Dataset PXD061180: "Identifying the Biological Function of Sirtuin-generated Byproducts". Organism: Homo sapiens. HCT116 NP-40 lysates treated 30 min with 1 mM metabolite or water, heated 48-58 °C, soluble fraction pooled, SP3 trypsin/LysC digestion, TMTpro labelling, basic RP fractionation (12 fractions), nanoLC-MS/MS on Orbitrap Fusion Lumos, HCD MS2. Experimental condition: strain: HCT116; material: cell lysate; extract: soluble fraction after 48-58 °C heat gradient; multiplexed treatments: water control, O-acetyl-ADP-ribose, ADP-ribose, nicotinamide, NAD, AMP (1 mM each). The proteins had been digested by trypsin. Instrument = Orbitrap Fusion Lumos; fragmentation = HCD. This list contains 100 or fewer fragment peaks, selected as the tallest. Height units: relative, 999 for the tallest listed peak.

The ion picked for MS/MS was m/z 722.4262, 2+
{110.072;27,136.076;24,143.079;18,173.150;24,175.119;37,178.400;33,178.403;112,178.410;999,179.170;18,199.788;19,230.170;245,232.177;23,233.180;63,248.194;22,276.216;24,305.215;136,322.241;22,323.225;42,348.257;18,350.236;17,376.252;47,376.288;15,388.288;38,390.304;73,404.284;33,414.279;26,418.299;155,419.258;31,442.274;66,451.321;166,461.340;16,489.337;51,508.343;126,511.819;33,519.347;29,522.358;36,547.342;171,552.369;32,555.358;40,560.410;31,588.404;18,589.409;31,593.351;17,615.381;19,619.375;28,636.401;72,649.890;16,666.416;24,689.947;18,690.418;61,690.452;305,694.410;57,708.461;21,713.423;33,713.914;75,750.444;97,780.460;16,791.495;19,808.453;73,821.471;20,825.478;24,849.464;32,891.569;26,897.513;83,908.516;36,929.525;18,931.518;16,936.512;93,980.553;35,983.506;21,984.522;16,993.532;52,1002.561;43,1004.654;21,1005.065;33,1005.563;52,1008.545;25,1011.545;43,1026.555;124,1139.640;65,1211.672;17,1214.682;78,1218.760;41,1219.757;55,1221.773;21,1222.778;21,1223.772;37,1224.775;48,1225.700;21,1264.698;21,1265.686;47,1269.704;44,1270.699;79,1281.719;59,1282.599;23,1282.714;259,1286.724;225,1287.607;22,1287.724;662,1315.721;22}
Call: [TMTpro]-LEFNQGK[TMTpro] (prob. 99%)
Modifications: a TMTpro tag on the N-terminus and a TMTpro tag on K7; Theoretical neutral mass: 1442.8379 Da; Precursor error: -0.0 ppm; Explained intensity: 26%; Bonds covered: 6 of 6; Protein's organism: Homo sapiens; Neutral mass: 1442.838 Da; Cleavage: one end was not made by the enzyme; Residues whose order the peaks leave open: none
Matched peaks: 305.215: tag ion, 390.304: a1, 418.299: b1, 451.321: y1, 508.343: y2, 519.347: a2, 547.342: b2, 619.375: y3-NH3, 636.401: y3, 666.416: a3, 694.410: b3, 713.423: p-H2O(2+), 713.914: p-NH3(2+), 750.444: y4, 780.460: a4, 808.453: b4, 897.513: y5, 908.516: a5, 936.512: b5, 993.532: b6, 1008.545: y6-H2O, 1026.555: y6